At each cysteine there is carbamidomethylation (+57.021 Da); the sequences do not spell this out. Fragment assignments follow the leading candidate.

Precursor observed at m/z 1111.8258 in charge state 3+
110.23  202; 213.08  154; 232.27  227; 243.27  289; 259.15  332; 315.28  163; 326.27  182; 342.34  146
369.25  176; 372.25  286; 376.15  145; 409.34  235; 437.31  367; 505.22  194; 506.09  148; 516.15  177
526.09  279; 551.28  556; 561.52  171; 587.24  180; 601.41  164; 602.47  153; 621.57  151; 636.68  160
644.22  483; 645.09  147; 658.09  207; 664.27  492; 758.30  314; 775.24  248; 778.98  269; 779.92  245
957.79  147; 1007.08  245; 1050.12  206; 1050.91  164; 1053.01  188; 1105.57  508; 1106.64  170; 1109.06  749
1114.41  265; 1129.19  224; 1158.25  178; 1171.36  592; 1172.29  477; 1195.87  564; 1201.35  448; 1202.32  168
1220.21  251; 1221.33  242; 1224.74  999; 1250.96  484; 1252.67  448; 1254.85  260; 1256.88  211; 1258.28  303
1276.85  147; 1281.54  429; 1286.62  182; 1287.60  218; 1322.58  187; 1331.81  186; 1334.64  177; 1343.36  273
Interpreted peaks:
232.27  y2
369.25  y3
516.15  y4
587.24  y5
644.22  y6
1322.58  y12
957.79  y17 2+
1050.12  y19 2+
1114.41  y20 2+
1171.36  y21 2+
259.15  b2
372.25  b3
775.24  y7 or y21-H2O 3+
110.23  imm H
645.09  y6 M+1
Leading candidate: EELETCMVNQSPGCPDYSILSFMGAFHGR via the M+1 peak, probability 0.50 / EELETCMVNQ[+0.9840]SPGCPDYSILSFMGAFHGR, probability 0.20 / EELETCMVN[+0.9840]QSPGCPDYSILSFMGAFHGR, probability 0.10 / another sequence or form, probability 0.20

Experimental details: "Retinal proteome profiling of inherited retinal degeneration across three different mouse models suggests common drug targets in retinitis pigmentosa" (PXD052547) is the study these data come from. This one is from Mus musculus. The study profiles the retinal proteome of three inherited retinal degeneration mouse models (rd10, RhoP23H/WT and Rpe65 knockout) against age- and sex-matched wild-type mice to find shared disease pathways and drug targets in retinitis pigmentosa. Cohorts were raised at two institutions and measured in three facilities with data-dependent or data-independent acquisition. The runs here are P23H heterozygous retinas from one data-dependent acquisition cohort. Sample details: material: retina; genotype: RhoP23H/WT heterozygous; health: retinitis pigmentosa model (autosomal dominant). Digestion enzyme: trypsin. Mass spectrometer: Orbitrap Fusion Lumos. Fragmentation method: HCD. MS2 resolution: low (0.5 m/z tolerance).